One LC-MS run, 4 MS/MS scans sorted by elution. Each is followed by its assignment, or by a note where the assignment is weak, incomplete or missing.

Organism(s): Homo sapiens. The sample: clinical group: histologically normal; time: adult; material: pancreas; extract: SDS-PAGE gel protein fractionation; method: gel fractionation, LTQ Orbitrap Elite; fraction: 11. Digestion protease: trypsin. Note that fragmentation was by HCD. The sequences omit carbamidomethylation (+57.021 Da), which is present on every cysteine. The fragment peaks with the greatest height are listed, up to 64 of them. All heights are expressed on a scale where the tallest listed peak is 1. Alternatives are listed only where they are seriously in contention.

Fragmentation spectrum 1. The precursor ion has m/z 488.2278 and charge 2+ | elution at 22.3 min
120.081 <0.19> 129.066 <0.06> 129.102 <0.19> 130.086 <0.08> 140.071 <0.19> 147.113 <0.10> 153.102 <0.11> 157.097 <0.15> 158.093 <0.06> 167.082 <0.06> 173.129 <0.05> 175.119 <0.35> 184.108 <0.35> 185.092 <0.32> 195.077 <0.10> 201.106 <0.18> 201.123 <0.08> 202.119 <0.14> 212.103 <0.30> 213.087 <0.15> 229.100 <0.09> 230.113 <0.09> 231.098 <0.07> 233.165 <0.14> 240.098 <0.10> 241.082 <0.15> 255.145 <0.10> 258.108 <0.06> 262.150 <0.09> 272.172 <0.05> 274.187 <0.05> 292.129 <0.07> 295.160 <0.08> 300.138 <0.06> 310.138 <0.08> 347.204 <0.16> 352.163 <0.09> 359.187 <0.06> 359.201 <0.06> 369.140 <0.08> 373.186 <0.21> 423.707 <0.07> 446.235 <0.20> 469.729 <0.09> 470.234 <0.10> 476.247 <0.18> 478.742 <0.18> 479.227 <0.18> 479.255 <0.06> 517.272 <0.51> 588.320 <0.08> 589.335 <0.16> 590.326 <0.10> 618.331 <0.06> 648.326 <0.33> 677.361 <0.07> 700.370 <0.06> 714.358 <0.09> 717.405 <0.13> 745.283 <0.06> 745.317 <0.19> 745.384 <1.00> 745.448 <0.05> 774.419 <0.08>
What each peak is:
ion	m/z
y1 +R	175.119
y2 +P	272.172
y3 +S	359.201
y4 +S	446.235
y5 +A	517.272
y7++ +PM	373.186
y8++ +T	423.707
b2 +Q(deam)T	231.098
y1-NH3	158.093
y2-NH3	255.145
b2-H2O	213.087
b3-H2O	310.138
precursor-H2O++	479.227
int PMA	300.138
Rank 1: Q(deam)TPMASSPR - moderate / QTPMASSPR at M+1 - very low
Deamidation and a 13C precursor both add about 1 Da.
Observed mass: 974.441 Da

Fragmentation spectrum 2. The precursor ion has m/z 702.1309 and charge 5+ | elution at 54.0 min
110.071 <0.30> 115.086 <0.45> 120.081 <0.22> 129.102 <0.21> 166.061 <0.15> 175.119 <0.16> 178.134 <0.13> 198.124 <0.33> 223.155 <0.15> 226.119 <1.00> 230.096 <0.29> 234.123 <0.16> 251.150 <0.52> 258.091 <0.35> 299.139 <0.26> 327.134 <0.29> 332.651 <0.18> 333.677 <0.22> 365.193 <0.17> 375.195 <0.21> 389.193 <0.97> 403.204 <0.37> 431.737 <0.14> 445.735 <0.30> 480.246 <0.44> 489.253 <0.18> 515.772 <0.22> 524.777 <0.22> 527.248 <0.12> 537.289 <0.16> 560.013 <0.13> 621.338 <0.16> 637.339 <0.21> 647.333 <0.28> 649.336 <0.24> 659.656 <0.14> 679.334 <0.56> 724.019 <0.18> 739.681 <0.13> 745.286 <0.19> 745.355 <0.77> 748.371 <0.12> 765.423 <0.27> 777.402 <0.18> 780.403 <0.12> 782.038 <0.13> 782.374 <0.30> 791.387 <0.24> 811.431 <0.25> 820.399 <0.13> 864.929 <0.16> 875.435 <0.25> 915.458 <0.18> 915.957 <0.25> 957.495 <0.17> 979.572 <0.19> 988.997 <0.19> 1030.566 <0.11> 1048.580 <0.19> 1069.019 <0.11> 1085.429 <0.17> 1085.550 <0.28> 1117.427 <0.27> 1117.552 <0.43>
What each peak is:
ion	m/z
y1 +R	175.119
y3 +NN	403.204
b2 +LH	251.150
b3 +N	365.193
b6++ +FHQ	389.193
b7++ +L	445.735
b8++ +S	489.253
b9++ +A	524.777
b8-H2O++	480.246
a2	223.155
H immonium	110.071
F immonium	120.081
Rank 1: LHNFHQLSAPQPCFTFSHPNRDPM(ox)IDNNR - high
PTMs: oxidation on M24
Precursor mass error: +0.7 ppm
Observed mass: 3505.618 Da

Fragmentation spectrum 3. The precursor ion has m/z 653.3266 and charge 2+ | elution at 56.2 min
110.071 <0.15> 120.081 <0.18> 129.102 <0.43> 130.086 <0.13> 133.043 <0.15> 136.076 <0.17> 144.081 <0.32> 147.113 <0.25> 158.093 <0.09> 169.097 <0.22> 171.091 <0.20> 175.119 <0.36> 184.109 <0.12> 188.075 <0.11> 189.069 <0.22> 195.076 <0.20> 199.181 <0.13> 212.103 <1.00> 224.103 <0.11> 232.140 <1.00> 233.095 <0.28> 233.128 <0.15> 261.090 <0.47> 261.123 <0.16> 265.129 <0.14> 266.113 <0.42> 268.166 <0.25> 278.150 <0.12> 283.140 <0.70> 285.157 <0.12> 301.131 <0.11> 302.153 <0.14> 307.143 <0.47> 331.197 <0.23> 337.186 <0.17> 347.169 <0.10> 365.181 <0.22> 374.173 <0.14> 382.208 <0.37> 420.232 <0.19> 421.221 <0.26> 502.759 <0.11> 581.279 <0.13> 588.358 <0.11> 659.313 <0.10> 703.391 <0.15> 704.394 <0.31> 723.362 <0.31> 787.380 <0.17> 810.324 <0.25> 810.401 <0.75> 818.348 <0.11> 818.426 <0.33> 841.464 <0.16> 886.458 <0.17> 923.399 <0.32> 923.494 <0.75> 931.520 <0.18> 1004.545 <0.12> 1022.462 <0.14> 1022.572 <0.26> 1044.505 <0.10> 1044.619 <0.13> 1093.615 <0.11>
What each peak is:
ion	m/z
y1 +R	175.119
y2 +G	232.140
y3 +D	347.169
b2 +NP	212.103
b3 +A	283.140
b4 +V	382.208
y1-NH3	158.093
y10-H2O++	502.759
b2-NH3	195.076
b3-H2O	265.129
b3-NH3	266.113
b4-NH3	365.181
a2	184.109
int PAV	268.166
F immonium	120.081
Rank 1: NPAVLSAASFDGR at M+1 - high
PTMs: none
Observed mass: 1304.639 Da (M+1 peak)

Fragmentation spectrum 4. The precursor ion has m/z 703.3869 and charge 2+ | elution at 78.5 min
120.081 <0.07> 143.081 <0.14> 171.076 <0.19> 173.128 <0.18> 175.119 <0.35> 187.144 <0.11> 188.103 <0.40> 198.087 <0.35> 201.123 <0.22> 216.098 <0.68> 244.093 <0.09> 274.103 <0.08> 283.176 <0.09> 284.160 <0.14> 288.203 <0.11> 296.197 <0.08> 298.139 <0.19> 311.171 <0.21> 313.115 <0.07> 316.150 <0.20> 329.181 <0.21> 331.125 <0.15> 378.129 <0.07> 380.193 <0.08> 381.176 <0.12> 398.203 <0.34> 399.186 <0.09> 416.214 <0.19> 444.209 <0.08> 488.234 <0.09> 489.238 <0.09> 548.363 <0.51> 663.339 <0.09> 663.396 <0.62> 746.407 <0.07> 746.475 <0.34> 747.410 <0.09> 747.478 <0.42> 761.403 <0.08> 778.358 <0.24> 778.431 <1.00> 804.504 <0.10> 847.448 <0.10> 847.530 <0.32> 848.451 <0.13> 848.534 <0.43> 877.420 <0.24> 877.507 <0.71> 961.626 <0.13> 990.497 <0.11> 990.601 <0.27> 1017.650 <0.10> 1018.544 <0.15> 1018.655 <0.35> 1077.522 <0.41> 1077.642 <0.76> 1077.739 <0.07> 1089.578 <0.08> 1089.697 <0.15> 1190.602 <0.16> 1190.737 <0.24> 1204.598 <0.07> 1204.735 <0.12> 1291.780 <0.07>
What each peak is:
ion	m/z
y1 +R	175.119
y2 +I	288.203
b2 +NT	216.098
b3 +L	329.181
b4 +S	416.214
b2-H2O	198.087
b3-H2O	311.171
b4-H2O	398.203
b4-NH3	399.186
a2	188.103
int N(deam)DF	378.129
F immonium	120.081
Rank 1: NTLSLVN(deam)DFIIR - very high
PTMs: deamidation on N7
Precursor mass error: -1.4 ppm
Observed mass: 1404.759 Da